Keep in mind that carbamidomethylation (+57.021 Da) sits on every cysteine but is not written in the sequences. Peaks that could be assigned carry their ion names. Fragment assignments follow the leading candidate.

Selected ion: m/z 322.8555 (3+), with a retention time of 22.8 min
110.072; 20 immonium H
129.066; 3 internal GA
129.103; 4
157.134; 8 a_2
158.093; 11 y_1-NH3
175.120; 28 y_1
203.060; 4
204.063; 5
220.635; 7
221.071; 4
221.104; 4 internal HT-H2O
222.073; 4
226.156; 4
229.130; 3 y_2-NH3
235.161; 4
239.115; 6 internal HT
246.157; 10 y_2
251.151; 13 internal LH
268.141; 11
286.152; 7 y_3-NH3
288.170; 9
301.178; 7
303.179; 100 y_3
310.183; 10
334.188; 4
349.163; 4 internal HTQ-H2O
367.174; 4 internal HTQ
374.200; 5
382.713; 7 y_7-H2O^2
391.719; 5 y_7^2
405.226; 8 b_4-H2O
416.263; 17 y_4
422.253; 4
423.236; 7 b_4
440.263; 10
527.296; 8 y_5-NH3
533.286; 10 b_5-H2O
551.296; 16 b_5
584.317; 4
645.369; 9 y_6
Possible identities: {"ALHTQIGAR": "99%"}
Chemical formula: C41H71N15O12; Mass error: +4.1 ppm; Backbone bonds with an ion: 7 of 8; Species: Homo sapiens

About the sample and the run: Species of origin: Homo sapiens. Fragmentation was done with HCD.